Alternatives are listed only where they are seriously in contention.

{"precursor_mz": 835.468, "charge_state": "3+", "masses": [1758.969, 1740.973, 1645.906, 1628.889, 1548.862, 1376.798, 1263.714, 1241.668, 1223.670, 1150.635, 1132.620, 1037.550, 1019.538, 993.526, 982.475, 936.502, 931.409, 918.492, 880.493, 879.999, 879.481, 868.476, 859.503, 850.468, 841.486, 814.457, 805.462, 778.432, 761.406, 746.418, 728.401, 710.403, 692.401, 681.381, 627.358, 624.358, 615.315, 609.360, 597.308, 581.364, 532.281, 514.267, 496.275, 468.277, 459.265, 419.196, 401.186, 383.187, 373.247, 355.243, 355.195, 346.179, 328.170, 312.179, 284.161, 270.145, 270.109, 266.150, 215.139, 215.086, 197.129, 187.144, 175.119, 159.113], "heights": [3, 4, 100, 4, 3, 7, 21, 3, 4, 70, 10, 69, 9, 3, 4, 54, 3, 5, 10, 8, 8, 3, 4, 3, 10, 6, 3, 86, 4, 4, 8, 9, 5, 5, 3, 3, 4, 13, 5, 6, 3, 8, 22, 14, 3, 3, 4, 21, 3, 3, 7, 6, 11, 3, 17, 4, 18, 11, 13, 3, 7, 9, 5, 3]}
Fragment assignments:
175.119 y1
312.179 y2
624.358 y6
681.381 y7
778.432 y8
879.481 y9
936.502 y10
1037.550 y11
1150.635 y12
1263.714 y13
1376.798 y14
1548.862 y16
1645.906 y17
1758.969 y18
879.999 y18++
215.139 b2
532.281 b5
746.418 b7
859.503 b8
761.406 y8-NH3
918.492 y10-H2O
1019.538 y11-H2O
1132.620 y12-H2O
1628.889 y17-NH3
814.457 y17-H2O++
1740.973 y18-H2O
197.129 b2-H2O
284.161 b3-H2O
514.267 b5-H2O
615.315 b6-H2O
728.401 b7-H2O
841.486 b8-H2O
1223.670 b12-H2O
187.144 a2
270.109 internal-PGD
328.170 internal-MTL-H2O
346.179 internal-MTL
419.196 internal-TSVM
459.265 internal-MTLL
496.275 internal-PGDLI
609.360 internal-PGDLIL
880.493 y18++ 13C
Potential peptides:
1. LTSVMTLLPGDLILTGTPGGVGVHR | 0.99
Modified residues: none
Monoisotopic mass: 2503.3832 Da
Cleavages seen: 16 of 24
Species: Trichoplusia ni
Precursor neutral mass: 2503.382 Da

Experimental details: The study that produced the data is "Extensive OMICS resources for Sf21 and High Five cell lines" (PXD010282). Species listed for the study: Spodoptera frugiperda and Trichoplusia ni. The sample: strain: High Five; material: cells; extract: tryptic peptides, high pH reversed-phase prefractionated; method: MaxQuant Andromeda peak list, HCD FTMS. Digest: trypsin. Fragment peaks have been charge-reduced to 1+ wherever their charge could be determined.